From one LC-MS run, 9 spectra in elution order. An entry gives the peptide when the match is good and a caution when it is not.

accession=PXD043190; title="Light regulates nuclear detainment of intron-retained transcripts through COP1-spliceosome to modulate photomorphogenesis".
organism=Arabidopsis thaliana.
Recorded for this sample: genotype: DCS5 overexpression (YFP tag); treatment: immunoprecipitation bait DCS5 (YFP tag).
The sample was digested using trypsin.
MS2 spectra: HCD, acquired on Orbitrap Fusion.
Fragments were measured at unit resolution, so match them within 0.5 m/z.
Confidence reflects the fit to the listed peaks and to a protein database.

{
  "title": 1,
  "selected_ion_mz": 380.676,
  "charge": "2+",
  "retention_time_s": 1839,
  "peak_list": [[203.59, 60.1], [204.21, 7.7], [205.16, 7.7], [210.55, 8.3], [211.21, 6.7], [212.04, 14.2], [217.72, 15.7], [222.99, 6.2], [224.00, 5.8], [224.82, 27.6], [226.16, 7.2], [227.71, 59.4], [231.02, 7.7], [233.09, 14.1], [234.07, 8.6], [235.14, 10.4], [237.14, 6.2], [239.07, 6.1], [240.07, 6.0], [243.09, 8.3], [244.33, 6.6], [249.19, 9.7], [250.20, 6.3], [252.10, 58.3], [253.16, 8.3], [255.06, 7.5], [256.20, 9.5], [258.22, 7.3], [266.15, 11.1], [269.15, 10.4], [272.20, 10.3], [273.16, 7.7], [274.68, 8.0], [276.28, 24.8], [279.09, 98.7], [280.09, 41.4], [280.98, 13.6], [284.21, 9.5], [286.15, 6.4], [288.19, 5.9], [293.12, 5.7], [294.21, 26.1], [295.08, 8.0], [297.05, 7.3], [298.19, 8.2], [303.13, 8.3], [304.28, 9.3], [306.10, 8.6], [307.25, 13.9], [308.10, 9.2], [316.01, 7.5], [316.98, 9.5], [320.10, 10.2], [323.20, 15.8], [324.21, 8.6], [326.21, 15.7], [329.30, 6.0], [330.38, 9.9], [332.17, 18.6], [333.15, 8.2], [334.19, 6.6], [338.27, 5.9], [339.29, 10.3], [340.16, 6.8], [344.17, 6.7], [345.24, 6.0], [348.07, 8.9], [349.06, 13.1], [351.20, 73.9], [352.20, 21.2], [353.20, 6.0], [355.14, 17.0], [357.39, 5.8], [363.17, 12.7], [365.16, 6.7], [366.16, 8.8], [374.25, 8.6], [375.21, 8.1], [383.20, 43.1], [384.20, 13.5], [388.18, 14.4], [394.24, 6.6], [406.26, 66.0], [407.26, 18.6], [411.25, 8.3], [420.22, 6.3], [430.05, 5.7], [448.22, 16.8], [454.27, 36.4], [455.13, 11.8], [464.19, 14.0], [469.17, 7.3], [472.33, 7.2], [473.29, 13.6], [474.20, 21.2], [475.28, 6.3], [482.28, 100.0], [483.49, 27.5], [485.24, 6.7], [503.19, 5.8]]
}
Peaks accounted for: 279.09 = y2 | 294.21 = b3 | 351.20 = b4 | 482.28 = b5 | 266.15 = a3 | 352.20 = b4 isotope
Possible sequences: {"VGHGMPY": 0.70}
Measured neutral mass: 759.337 Da

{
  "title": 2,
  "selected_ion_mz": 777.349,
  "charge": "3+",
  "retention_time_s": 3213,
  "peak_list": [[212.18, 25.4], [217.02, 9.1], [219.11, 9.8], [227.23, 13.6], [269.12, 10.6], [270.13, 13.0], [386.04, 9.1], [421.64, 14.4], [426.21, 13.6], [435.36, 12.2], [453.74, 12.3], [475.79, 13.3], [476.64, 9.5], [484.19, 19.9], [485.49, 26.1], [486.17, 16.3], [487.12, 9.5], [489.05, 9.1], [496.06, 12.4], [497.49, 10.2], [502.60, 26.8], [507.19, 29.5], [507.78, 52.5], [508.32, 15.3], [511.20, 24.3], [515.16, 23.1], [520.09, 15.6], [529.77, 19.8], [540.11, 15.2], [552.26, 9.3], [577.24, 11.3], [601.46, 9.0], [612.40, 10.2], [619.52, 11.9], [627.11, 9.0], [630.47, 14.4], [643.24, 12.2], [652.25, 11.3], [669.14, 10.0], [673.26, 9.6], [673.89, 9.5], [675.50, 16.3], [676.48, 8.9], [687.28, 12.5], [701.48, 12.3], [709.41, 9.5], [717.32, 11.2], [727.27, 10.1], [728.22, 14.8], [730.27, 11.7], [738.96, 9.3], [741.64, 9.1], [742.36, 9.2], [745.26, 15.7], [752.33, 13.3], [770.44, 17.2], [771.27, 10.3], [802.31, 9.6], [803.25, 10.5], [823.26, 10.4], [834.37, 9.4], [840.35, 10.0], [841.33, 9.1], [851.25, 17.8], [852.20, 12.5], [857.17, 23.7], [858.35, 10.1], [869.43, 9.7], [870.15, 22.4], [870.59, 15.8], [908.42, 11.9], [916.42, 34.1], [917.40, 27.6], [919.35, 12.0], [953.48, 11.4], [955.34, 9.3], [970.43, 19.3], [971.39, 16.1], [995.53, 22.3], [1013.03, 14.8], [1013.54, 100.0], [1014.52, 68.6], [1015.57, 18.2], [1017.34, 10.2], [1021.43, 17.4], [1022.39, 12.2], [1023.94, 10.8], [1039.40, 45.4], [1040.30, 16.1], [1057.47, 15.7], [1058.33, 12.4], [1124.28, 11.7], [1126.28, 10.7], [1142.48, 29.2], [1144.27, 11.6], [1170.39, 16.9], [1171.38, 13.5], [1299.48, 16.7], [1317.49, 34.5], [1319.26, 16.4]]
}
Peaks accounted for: 269.12 = y2 | 802.31 = y7 | 916.42 = y8 | 1013.54 = y9 | 1142.48 = y10 | 484.19 = b5 | 869.43 = b9 | 435.36 = b9 2+ | 970.43 = b10 | 1057.47 = b11 | 1317.49 = b13 | 908.42 = b18 2+ | 652.25 = b7-NH3 | 752.33 = b8-H2O | 1039.40 = b11-H2O | 1299.48 = b13-H2O | 1014.52 = y9 isotope | 1040.30 = b11-H2O isotope | 1058.33 = b11 isotope
Possible sequences: {"DGSSHQGTVTSMEPNEGTFVLH": 0.99}
Monoisotopic mass: 2329.0281 Da | Measured neutral mass: 2329.025 Da | Specificity: one end was not made by the enzyme

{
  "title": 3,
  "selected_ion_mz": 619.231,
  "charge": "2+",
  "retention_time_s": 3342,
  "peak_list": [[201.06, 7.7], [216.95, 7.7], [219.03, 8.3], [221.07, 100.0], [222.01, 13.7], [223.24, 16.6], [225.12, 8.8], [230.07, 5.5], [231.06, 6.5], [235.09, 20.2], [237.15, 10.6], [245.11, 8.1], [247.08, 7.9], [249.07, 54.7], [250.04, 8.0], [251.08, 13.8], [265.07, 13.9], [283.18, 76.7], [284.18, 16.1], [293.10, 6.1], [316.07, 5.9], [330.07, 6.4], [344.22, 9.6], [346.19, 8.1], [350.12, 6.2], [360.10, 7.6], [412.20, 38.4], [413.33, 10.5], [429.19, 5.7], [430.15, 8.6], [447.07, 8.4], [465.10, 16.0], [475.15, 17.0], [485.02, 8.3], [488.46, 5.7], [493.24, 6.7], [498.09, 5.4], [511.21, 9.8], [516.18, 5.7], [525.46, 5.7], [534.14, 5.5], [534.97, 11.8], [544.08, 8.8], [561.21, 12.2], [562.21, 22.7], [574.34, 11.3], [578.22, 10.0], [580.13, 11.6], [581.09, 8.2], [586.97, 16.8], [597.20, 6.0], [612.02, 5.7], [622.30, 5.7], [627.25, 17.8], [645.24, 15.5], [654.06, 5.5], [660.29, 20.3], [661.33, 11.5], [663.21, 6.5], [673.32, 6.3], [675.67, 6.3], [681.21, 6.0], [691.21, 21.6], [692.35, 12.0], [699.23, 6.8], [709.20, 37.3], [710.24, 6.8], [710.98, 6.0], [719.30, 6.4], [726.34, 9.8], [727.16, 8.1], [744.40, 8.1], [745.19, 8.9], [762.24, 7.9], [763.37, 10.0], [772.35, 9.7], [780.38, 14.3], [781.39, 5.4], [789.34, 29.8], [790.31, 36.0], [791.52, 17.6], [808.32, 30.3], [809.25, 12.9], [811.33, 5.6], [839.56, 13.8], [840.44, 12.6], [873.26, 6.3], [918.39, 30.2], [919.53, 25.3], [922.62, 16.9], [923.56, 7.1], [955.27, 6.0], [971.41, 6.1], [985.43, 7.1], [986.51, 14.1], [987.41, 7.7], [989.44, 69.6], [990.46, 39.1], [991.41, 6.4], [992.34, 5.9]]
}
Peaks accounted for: 283.18 = y2 | 430.15 = y3 | 235.09 = b2 | 350.12 = b3 | 465.10 = b4 | 580.13 = b5 | 709.20 = b6 | 808.32 = b7 | 955.27 = b8 | 412.20 = y3-H2O | 985.43 = y8-H2O | 447.07 = b4-H2O | 562.21 = b5-H2O | 691.21 = b6-H2O | 790.31 = b7-H2O | 681.21 = a6 | 413.33 = y3-H2O isotope | 692.35 = b6-H2O isotope | 710.24 = b6 isotope | 809.25 = b7 isotope
Possible sequences: {"SM(+15.99)DDDEVFTY": 0.99}
Monoisotopic mass: 1236.4492 Da | Measured neutral mass: 1236.447 Da | Specificity: one end was not made by the enzyme

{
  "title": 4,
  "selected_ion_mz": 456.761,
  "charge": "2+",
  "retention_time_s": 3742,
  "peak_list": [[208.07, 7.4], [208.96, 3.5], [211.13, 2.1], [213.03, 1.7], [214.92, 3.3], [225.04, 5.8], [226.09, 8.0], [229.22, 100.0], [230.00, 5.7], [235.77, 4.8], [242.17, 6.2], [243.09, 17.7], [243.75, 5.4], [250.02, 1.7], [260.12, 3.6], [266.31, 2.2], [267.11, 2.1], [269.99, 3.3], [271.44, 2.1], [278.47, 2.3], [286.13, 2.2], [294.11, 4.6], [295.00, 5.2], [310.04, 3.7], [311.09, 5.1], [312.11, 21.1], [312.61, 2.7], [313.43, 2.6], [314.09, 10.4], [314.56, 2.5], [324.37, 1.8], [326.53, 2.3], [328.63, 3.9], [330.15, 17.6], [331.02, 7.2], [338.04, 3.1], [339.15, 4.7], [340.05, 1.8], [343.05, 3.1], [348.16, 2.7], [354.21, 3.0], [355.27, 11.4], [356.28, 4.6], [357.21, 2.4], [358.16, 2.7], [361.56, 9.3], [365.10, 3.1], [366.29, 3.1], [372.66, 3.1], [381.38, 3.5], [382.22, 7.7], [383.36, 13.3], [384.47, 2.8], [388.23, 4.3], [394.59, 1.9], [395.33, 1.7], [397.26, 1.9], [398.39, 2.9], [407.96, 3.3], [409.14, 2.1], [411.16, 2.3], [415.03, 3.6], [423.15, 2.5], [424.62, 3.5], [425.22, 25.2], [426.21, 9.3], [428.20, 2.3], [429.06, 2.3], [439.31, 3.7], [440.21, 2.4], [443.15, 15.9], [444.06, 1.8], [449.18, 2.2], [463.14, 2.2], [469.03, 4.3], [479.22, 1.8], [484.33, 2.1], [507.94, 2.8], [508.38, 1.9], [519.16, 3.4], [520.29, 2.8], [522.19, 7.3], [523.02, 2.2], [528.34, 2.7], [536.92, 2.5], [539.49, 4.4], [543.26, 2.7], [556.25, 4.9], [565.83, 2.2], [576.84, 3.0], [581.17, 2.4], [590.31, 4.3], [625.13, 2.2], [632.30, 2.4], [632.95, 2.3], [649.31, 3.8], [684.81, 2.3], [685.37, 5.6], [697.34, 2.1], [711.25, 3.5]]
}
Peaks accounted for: 229.22 = y2 or b2
Possible sequences: {"DIADRLLP": 0.40, "DQISPPKK": 0.10}
More than one peptide fits the precursor and some of the fragments.
Measured neutral mass: 911.507 Da

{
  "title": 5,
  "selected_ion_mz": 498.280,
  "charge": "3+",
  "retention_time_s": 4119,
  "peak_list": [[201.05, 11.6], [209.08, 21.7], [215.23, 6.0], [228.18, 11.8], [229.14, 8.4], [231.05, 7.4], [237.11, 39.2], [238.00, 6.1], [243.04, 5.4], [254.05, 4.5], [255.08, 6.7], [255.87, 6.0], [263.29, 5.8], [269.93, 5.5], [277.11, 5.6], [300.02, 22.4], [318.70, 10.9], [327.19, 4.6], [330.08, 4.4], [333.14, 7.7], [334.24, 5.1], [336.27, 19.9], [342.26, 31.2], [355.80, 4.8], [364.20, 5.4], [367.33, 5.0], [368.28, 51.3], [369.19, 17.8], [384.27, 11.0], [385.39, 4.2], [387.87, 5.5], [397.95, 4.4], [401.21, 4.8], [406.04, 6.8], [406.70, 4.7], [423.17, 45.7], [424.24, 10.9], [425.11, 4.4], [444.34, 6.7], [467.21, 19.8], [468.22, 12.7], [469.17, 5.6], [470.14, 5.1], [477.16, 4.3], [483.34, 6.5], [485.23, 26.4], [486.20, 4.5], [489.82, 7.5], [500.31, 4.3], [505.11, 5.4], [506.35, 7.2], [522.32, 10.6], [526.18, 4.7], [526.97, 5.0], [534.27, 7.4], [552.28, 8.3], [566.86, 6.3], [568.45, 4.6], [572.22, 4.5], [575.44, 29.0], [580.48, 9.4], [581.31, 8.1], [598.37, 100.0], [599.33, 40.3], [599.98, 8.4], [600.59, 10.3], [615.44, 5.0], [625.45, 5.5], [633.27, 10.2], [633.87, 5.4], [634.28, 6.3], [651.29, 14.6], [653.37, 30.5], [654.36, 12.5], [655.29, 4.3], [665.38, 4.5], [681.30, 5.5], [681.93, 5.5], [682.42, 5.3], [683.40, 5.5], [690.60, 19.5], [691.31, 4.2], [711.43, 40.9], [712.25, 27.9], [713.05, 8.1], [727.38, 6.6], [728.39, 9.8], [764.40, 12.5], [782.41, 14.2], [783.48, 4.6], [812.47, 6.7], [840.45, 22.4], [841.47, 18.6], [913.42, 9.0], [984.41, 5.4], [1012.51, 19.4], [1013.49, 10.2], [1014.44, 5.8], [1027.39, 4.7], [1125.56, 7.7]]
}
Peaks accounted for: 368.28 = y3 | 467.21 = y4 | 653.37 = y5 | 782.41 = y6 | 633.27 = y10 2+ | 690.60 = y11 2+ | 228.18 = b2 | 384.27 = b3 | 483.34 = b4 | 598.37 = b5 | 711.43 = b6 | 840.45 = b7 | 1125.56 = b9 | 764.40 = y6-H2O | 369.19 = y3 isotope | 599.33 = b5 isotope | 654.36 = y5 isotope | 783.48 = y6 isotope
Possible sequences: {"LNRVDLEWVHVL": 0.99}
Monoisotopic mass: 1491.8198 Da | Measured neutral mass: 1491.818 Da | Specificity: one end was not made by the enzyme

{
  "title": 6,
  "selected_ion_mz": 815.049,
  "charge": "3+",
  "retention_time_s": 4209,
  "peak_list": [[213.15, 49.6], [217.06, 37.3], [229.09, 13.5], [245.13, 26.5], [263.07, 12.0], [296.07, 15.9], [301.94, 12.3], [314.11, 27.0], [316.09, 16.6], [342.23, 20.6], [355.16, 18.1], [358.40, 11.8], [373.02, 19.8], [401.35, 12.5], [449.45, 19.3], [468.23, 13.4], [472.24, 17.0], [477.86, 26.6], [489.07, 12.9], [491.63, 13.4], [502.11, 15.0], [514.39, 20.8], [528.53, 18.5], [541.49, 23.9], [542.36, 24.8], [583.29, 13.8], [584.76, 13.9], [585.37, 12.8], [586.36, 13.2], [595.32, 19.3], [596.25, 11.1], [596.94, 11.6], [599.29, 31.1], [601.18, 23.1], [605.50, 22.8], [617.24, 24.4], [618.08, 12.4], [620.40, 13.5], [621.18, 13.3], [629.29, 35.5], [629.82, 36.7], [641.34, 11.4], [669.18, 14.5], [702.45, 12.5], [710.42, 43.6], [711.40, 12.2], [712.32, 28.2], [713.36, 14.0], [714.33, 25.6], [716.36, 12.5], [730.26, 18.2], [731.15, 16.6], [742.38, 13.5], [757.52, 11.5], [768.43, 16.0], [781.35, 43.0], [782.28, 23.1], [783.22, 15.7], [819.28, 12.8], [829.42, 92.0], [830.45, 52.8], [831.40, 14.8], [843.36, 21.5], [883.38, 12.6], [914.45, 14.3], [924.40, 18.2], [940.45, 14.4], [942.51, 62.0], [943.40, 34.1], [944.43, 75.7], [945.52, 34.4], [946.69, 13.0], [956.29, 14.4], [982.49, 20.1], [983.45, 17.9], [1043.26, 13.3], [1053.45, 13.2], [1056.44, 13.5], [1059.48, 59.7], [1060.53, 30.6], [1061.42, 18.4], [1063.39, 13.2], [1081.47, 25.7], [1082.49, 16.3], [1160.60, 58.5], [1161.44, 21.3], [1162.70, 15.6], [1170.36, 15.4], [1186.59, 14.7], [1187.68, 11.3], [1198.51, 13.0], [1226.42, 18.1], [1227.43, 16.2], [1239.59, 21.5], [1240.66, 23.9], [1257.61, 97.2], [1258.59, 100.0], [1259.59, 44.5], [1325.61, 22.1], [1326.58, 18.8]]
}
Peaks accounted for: 595.32 = y5 | 710.42 = y6 | 781.35 = y7 | 944.43 = y8 | 1059.48 = y9 | 1160.60 = y10 | 1257.61 = y11 | 629.29 = y11 2+ | 213.15 = b2 | 342.23 = b3 | 585.37 = b6 | 714.33 = b7 | 829.42 = b8 | 942.51 = b9 | 1186.59 = b11 | 924.40 = b9-H2O | 914.45 = a9 | 711.40 = y6 isotope | 782.28 = y7 isotope | 830.45 = b8 isotope | 943.40 = b9 isotope | 945.52 = y8 isotope | 1060.53 = y9 isotope | 1161.44 = y10 isotope | 1187.68 = b11 isotope
Possible sequences: {"IVEGDAEDLPFPTDYADRYVSA": 0.99}
Monoisotopic mass: 2442.1227 Da | Measured neutral mass: 2442.125 Da | Specificity: one end was not made by the enzyme

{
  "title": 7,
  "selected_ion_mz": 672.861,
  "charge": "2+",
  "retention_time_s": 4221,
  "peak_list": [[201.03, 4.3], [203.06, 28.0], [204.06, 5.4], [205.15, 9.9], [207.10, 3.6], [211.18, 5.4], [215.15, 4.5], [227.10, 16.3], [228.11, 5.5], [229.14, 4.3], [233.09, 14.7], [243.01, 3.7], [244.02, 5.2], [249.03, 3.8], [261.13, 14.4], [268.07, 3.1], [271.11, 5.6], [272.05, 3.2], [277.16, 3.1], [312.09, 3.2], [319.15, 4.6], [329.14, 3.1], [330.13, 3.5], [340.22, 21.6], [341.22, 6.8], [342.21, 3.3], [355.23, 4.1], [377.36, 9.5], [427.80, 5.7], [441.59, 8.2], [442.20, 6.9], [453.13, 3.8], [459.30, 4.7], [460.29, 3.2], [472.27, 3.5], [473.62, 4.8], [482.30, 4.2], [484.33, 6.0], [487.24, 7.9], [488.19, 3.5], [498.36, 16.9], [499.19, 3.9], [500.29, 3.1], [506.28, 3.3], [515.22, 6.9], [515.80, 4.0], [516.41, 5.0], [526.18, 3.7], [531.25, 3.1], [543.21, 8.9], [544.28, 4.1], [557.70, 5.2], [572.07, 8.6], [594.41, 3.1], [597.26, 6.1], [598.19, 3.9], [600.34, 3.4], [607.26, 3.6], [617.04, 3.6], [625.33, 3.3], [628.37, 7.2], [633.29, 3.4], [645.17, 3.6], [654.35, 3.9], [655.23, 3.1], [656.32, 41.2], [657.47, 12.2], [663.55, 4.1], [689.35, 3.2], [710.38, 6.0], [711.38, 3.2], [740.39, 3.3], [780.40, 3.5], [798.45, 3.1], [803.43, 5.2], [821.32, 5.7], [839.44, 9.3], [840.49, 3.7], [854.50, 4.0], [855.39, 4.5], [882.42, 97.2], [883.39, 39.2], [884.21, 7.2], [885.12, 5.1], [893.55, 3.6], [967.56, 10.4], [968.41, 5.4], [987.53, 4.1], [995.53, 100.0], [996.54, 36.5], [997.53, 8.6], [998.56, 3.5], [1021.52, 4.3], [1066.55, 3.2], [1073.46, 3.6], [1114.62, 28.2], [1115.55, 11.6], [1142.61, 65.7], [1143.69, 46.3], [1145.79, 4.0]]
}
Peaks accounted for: 203.06 = y2 | 654.35 = b6 | 882.42 = b10 | 995.53 = b11 | 1142.61 = b12 | 211.18 = b2-NH3 | 967.56 = a11 | 1114.62 = a12 | 883.39 = b10 isotope | 996.54 = b11 isotope | 1143.69 = b12 isotope
Possible sequences: {"INLVDVGGGGLFSP": 0.90}
Monoisotopic mass: 1343.7085 Da | Measured neutral mass: 1343.707 Da | Specificity: one end was not made by the enzyme

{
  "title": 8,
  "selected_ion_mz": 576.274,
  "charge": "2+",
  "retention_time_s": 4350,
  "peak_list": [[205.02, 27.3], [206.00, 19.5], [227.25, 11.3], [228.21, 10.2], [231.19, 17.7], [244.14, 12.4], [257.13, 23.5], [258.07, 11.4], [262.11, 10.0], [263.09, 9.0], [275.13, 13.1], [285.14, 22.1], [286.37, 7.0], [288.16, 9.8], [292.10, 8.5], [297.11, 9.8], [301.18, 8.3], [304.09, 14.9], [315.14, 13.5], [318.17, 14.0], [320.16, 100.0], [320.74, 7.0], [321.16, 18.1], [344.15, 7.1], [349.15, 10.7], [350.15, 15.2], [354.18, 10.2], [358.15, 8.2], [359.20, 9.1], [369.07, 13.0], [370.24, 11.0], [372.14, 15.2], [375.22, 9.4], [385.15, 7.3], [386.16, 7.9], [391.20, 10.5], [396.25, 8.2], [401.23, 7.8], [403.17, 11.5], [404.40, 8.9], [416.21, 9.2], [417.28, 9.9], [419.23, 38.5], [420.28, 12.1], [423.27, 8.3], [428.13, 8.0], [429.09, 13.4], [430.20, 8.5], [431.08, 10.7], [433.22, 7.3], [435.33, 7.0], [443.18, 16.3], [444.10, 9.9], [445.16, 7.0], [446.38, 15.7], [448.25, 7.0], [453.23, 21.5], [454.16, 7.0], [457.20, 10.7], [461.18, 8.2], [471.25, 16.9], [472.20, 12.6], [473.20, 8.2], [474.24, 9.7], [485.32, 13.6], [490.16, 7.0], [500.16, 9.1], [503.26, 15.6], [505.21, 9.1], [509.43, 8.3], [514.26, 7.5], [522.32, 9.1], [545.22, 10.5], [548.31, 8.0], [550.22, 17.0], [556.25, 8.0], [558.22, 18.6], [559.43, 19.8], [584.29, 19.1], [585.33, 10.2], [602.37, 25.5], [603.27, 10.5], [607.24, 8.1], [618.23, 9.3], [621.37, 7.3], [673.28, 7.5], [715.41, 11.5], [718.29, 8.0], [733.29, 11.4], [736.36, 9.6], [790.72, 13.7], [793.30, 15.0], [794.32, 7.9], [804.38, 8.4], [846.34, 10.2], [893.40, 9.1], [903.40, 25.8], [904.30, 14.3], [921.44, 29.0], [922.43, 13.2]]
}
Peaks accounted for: 231.19 = y2 | 288.16 = y3 | 359.20 = y4 | 416.21 = y5 | 602.37 = y7 | 733.29 = y8 | 320.16 = b3 | 419.23 = b4 | 550.22 = b5 | 607.24 = b6 | 736.36 = b7 | 793.30 = b8 | 921.44 = b10 | 715.41 = y8-H2O | 401.23 = b4-H2O | 718.29 = b7-H2O | 846.34 = b9-H2O | 903.40 = b10-H2O | 292.10 = a3 | 391.20 = a4 | 522.32 = a5 | 420.28 = b4 isotope | 603.27 = y7 isotope | 794.32 = b8 isotope | 904.30 = b10-H2O isotope | 922.43 = b10 isotope
Possible sequences: {"DGFVMGEGAGVL": 0.99}
Monoisotopic mass: 1150.5329 Da | Measured neutral mass: 1150.533 Da | Specificity: one end was not made by the enzyme

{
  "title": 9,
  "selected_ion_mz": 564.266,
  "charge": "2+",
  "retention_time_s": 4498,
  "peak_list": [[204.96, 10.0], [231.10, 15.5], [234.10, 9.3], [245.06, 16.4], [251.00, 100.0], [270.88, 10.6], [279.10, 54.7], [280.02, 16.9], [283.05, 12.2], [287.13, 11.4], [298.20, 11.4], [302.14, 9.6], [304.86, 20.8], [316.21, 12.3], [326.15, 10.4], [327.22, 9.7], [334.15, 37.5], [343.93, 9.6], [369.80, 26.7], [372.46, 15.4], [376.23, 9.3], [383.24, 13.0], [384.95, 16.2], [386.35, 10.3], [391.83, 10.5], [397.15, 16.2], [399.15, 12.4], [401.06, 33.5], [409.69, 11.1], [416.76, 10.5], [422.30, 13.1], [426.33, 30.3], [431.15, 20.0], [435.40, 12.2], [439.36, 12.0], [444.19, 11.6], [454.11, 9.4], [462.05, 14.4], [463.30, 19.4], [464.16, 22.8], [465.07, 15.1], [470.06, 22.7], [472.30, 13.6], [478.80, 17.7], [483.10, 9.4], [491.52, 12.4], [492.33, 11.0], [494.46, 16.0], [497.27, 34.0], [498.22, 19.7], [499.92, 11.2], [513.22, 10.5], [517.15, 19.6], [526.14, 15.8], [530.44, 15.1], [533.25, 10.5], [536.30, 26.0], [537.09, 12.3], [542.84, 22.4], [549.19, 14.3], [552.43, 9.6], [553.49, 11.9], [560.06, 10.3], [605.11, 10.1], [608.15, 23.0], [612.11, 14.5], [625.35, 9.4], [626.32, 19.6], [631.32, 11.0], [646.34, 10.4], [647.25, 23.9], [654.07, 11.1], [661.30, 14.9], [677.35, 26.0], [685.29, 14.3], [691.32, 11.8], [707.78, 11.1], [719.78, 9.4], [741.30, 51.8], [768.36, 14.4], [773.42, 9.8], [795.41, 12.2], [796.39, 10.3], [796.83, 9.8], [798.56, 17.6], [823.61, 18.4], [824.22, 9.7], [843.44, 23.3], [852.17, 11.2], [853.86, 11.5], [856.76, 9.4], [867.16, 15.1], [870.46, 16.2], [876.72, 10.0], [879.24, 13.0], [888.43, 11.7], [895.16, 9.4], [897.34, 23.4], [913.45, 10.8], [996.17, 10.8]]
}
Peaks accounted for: 231.10 = y2 | 631.32 = y6 | 279.10 = b2 | 426.33 = b3 | 497.27 = b4 | 741.30 = b6 | 897.34 = b8 | 251.00 = a2
Possible sequences: {"DYFADEVGVL": 0.98}
Monoisotopic mass: 1126.5183 Da | Source protein: Translation factor GUF1 homolog, chloroplastic (At5g08650, Q9FNM5) | Taxon: Arabidopsis thaliana | Measured neutral mass: 1126.517 Da | Specificity: one end was not made by the enzyme